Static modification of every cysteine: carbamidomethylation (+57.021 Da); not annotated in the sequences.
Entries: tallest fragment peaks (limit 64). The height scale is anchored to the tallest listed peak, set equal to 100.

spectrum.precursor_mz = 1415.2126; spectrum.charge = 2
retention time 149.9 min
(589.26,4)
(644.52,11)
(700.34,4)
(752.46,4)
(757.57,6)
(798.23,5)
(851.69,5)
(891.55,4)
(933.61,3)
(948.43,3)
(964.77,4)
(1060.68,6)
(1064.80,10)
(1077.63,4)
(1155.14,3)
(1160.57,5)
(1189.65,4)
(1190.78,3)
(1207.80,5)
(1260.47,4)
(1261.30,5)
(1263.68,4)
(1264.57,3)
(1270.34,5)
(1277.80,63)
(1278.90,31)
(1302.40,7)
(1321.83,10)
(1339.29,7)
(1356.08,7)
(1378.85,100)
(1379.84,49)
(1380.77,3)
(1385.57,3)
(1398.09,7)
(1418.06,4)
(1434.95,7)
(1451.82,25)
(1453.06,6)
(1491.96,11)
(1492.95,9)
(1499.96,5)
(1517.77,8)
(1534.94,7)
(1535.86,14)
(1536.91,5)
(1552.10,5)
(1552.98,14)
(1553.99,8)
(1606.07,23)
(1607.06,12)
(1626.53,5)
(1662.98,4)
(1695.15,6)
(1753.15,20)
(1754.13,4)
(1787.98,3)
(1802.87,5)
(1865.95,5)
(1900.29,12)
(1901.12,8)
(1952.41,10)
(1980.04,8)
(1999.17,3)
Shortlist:
- AMANAGISVDFFNITPSEIVYTVAGNK	fairly high
Precursor mass error: +1.8 ppm
Bond coverage: 9 of 26
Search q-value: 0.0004
Ions assigned: 1378.85 y13, 1277.80 y12, 1379.84 y13 13C, 1278.90 y12 13C, 1451.82 b14, 1606.07 y15, 1753.15 y16, 1535.86 b15-NH3, 1552.98 b15, 1900.29 y17, 1607.06 y15 13C, 1491.96 y14, 1321.83 b13-NH3, 1492.95 y14 13C, 1553.99 b15 13C, 1901.12 y17 13C, 1434.95 b14-NH3, 1534.94 b15-H2O, 1060.68 b11-NH3, 1865.95 b18, 851.69 y8, 1207.80 b12-NH3, 1536.91 b15-NH3 13C, 1077.63 b11, 1754.13 y16 13C, 752.46 y7, 964.77 y9

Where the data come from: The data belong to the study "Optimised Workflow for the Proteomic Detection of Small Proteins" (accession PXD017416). The biological material was derived from Bacillus subtilis subsp. subtilis str. 168. The sample: strain: 168 trp+; material: cells; extract: trypsin digest; method: LTQ Orbitrap Elite, CID. Proteolysis: trypsin. Fragmentation was done with CID. Fragment tolerance: 0.5 m/z.